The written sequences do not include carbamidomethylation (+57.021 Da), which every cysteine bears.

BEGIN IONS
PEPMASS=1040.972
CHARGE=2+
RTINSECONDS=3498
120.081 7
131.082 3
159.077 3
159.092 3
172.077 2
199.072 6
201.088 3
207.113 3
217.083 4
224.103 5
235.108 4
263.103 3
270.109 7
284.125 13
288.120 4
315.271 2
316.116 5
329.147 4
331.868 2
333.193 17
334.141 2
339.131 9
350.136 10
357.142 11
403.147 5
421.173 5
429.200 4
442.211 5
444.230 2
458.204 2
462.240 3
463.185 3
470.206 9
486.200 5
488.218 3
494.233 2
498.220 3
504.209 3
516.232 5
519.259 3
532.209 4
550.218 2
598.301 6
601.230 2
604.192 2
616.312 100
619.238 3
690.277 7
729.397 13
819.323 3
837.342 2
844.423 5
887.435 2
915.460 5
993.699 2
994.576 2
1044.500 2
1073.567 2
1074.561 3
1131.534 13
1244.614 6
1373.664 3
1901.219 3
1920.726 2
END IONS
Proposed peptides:
#1 ESASFDAEISEADIPGQ(deam)WK - near certain, 99%
Calculated monoisotopic mass: 2079.9273 Da
Share of listed intensity explained: 79%
Organism: Homo sapiens
Labelled peaks: y5 616.312 | y2 333.193 | y6 729.397 | int(PGQ(deam)) 284.125 | y10 1131.534 | b4-H2O 357.142 | int(SFD) 350.136 | int(PGQ(deam)W) 470.206 | F immonium 120.081 | b3-H2O 270.109 | b7-H2O 690.277 | y11 1244.614 | b2-H2O 199.072 | int(ASFD) 421.173 | y8 915.460 | int(DAE) 316.116 | y7 844.423 | int(SEAD) 403.147 | b3 288.120 | int(SF) 235.108 | int(DAEI) 429.200 | b2 217.083 | int(SF-CO) 207.113 | y12 1373.664 | int(SA-CO) 131.082 | b6-H2O 619.238 | y4 519.259 | int(AE) 201.088 | W immonium 159.092 | int(SA) 159.077 | int(FDAE) 463.185 | y3 462.240 | int(FD) 263.103 | b8-H2O 819.323 | b5-H2O 504.209 | y3-H2O 444.230 | y9 1044.500 | int(FDA) 334.141

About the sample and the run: Sample species: Homo sapiens. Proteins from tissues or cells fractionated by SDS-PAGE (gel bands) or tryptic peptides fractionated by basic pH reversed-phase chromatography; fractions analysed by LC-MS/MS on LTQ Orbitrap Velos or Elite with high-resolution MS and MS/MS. Conditions of this sample: clinical group: histologically normal; time: adult; material: heart; extract: basic reversed-phase peptide fractionation; method: basic reversed-phase fractionation, LTQ Orbitrap Velos; fraction: 25. Proteins were cut into peptides with trypsin. Fragmentation technique: HCD.